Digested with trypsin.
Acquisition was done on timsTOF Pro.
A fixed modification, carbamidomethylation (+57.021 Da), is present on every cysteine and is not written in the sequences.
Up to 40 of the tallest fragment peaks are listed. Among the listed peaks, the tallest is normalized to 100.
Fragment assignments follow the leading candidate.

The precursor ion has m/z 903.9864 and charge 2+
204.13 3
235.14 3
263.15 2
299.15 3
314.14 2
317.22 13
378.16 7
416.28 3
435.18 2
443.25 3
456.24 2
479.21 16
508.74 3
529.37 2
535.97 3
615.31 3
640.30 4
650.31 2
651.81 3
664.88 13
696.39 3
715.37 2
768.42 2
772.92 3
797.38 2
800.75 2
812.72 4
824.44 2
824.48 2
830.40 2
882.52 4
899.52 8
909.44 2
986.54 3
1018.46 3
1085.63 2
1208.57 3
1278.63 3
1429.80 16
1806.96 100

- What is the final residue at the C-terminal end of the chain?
  Lysine [K].

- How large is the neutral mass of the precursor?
  The m/z less the proton mass (1.00728), all multiplied by 2, is 1805.958 Da.

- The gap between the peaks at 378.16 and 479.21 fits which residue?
  Peak-to-peak difference 101.05; matches threonine (T), residue mass 101.05.

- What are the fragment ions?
  204.13 (y2 +GK) | 317.22 (y3 +L) | 416.28 (y4 +V) | 529.37 (y5 +L) | 899.52 (y9) | 664.88 (y13 2+) | 1429.80 (y14 +T) | 772.92 (y15 2+ +D) | 378.16 (b3 +YVD) | 479.21 (b4 +T) | 235.14 (a2) | 1806.96 (precursor)

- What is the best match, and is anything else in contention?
  #1 YVDTPFGKPSDALVLGK [99%]

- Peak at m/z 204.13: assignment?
  m/z 204.13 = y2; the last 2 residues (GK), charge 1+.

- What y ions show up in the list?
  y2, y3, y4, y5, y9, y13, y14 and y15.

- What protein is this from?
  S-methyl-5'-thioadenosine phosphorylase (MTAP, Q3MHF7), residues 33 to 49.